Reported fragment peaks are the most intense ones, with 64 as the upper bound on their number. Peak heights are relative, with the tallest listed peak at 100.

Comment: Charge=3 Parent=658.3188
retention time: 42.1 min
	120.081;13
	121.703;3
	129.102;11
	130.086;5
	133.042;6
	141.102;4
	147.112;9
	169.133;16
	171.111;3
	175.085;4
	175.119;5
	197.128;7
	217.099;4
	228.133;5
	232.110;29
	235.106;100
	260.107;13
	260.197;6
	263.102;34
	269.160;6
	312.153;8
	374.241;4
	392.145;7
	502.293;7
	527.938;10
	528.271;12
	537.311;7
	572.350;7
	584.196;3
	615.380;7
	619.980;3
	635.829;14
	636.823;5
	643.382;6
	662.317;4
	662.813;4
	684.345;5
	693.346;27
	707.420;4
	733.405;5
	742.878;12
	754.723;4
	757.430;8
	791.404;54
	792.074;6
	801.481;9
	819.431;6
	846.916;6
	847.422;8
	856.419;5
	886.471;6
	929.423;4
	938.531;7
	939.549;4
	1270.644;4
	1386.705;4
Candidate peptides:
1) DFEPVDTC[+57.0215]AHSVLGANLK, probability 0.99
Mods: carbamidomethylation on C8
Chemical formula: C85H133N23O29S
Theoretical neutral mass: 1971.9360 Da
Precursor mass error: -0.7 ppm
Intensity explained: 72%
Protein's organism: Caenorhabditis elegans
Observed mass: 1971.935 Da
Order taken from the database: D1-F2, T7-A9, S11-V12, G14-A15
Peaks accounted for: 235.11 (a_2) | 791.40 (y_15^2) | 263.10 (b_2) | 693.35 (y_13^2) | 169.13 (PV-28 internal) | 635.83 (y_12^2) | 120.08 (Imm-F) | 528.27 (y_15^3 isotope) | 742.88 (y_14^2) | 129.10 (y_1-18) | 527.94 (y_15^3) | 147.11 (y_1) | 801.48 (y_8) | 312.15 (PVD internal) | 847.42 (y_16-17^2) | 502.29 (y_5) | 938.53 (y_9) | 392.15 (b_3) | 615.38 (y_6) | 197.13 (PV internal) | 846.92 (y_16-18^2) | 260.20 (y_2) | 133.04 (Imm-C(cam)) | 130.09 (y_1-17) | 684.35 (y_13-18^2) | 228.13 (NL internal) | 1270.64 (y_12) | 374.24 (y_3) | 171.11 (LG internal)

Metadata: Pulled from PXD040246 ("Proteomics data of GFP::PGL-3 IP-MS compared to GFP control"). organism=Caenorhabditis elegans. Proteolysis: trypsin. Data were collected with HCD fragmentation on Orbitrap Exploris 480.